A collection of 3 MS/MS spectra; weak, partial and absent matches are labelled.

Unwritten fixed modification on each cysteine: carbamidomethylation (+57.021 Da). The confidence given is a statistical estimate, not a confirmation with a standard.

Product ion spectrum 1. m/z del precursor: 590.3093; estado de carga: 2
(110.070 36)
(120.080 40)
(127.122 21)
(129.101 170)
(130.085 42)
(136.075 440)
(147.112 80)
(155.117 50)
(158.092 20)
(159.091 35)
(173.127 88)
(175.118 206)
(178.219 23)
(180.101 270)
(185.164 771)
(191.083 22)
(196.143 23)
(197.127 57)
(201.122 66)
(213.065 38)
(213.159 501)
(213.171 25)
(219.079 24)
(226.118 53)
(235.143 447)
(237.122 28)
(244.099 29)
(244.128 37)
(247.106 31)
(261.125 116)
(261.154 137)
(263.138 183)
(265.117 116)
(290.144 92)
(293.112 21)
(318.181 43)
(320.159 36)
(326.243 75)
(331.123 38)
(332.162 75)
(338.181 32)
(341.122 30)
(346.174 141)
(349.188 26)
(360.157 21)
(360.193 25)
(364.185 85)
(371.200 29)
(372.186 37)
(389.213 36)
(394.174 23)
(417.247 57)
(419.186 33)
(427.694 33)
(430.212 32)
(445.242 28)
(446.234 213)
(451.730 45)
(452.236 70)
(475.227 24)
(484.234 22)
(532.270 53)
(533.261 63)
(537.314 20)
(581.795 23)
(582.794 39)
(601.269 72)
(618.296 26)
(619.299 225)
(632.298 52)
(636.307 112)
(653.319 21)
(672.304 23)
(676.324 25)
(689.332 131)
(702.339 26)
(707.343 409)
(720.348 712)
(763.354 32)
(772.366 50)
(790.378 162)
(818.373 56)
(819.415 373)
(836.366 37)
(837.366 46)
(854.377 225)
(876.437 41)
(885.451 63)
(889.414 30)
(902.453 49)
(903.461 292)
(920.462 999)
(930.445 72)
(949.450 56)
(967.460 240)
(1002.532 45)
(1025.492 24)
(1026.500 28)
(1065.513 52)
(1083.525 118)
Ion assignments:
a2	185.164
b2	213.159
y6	707.343
y8-CH4SO	903.461
y8	967.460
y7	854.377
y4	446.234
y1-H2O	129.101
y7-CH4SO	790.378
y2	261.154
y5	636.307
y1	147.112
LM[+15.9949]A internal	332.162
b3	326.243
y8-CH4SO^2	452.236
y9-CH4SO	1002.532
y1-NH3	130.085
y2-NH3	244.128
y3-NH3	372.186
y3	389.213
immonium W	159.091
y7^2	427.694
y3-H2O	371.200
VLM[+15.9949] internal	360.193
parent-NH3^2	581.795
y8^2	484.234
Best hit: IVLM[+15.9949]AW[+3.9949]GQNK - 0.90
PTMs: oxidation on M4 and oxidation to kynurenine on W6
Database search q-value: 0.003
Precursor neutral mass: 1178.604 Da
Residues the ladder does not order: I1-V2

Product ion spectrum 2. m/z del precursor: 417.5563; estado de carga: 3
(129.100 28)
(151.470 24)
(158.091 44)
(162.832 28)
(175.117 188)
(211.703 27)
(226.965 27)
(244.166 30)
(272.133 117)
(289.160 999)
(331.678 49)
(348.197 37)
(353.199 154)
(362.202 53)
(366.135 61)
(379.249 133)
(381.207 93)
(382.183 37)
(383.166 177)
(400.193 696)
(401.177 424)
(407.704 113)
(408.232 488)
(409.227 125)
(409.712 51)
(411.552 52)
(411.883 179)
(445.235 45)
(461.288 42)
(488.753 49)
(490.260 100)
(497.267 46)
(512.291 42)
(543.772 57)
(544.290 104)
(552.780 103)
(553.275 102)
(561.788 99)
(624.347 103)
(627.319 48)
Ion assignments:
parent-NH3^3	411.883
y9^2	544.290
b9^2	552.780
b5	624.347
y4	490.260
b6^2	381.207
b9-H2O^2	543.772
y3	362.202
parent-H2O^3	411.552
b8^2	488.753
y5	627.319
b7^2	445.235
b4	461.288
b3	348.197
Best hit: [+26.0157]-HAILYHQSQK - 0.75
Precursor neutral mass: 1249.647 Da

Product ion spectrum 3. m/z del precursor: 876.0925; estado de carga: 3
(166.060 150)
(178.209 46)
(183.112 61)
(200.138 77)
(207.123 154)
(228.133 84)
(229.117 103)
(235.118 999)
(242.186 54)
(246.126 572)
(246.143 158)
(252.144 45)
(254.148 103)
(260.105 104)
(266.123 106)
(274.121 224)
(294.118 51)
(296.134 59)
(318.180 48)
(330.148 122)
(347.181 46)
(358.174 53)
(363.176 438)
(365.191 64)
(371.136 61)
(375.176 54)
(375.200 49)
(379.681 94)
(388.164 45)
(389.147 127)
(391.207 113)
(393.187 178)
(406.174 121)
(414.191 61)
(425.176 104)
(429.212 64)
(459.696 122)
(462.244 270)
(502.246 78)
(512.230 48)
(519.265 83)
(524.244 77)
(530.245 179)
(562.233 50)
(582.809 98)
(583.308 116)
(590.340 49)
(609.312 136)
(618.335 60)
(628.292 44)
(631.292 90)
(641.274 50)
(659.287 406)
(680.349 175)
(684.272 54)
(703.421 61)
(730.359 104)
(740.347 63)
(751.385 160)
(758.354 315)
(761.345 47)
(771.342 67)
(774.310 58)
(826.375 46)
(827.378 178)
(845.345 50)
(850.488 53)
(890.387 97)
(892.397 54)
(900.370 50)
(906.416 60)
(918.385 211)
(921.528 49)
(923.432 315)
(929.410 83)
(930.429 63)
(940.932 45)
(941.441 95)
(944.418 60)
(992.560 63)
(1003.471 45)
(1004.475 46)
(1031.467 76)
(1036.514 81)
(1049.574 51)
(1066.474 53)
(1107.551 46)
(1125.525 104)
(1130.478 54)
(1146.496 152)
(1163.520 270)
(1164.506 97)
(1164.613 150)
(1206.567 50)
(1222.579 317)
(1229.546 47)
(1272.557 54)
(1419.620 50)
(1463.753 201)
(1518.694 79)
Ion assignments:
y10	1163.520
b14	1463.753
y2	246.143
y10-NH3	1146.496
b11	1164.613
y3-NH3	389.147
y3	406.174
b11^2 13C	583.308
y2-NH3	229.117
b11^2	582.809
y2-H2O	228.133
y8	929.410
y6	771.342
b9	992.560
b6	703.421
b2	242.186
b7	850.488
y9	1066.474
b10	1049.574
b8	921.528
y3-H2O	388.164
Best hit: IKPHQVFAAGDLADPHGTHEVCLN - 0.99
PTMs: only the fixed ones
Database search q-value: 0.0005
Precursor neutral mass: 2625.256 Da
Cleavage: one end was not made by the enzyme
Residues the ladder does not order: I1-K2, P3-V6, L12-D14, G17-T18, H19-V21, L23-N24

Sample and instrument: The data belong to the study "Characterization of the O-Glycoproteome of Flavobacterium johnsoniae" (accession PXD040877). The sample is from Flavobacterium johnsoniae UW101. Digestion protease: trypsin. The spectra were recorded on Orbitrap Fusion Lumos.